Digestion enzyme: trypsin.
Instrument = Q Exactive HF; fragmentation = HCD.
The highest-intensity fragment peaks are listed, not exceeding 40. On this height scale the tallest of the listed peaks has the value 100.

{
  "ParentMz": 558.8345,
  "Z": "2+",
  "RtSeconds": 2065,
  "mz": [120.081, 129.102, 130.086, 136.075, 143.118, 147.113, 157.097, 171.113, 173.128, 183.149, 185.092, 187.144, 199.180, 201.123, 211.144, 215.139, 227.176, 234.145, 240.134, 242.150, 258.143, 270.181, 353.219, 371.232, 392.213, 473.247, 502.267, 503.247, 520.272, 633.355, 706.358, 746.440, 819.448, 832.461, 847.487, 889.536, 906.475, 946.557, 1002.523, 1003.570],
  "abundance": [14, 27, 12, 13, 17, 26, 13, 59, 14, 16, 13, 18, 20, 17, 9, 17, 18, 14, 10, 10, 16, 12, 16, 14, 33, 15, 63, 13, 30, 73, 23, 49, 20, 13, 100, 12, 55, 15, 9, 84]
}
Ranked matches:
1. IGVTLLQSASK	secure
Error: -0.5 ppm; Cleavages seen: 9 of 10
Fragment ions: 129.102 is y1-H2O, 130.086 is y1-NH3, 143.118 is a2, 147.113 is y1, 157.097 is internal-GV, 171.113 is b2, 173.128 is internal-VT-CO, 187.144 is internal-TL-CO, 199.180 is internal-LL-CO, 201.123 is internal-VT, 215.139 is internal-TL, 227.176 is internal-LL, 234.145 is y2, 240.134 is internal-GVT-H2O, 242.150 is internal-LQ, 258.143 is internal-GVT, 270.181 is b3, 353.219 is b4-H2O, 371.232 is b4, 392.213 is y4, 502.267 is y5-H2O, 503.247 is y5-NH3, 520.272 is y5, 633.355 is y6, 746.440 is y7, 847.487 is y8, 946.557 is y9, 1003.570 is y10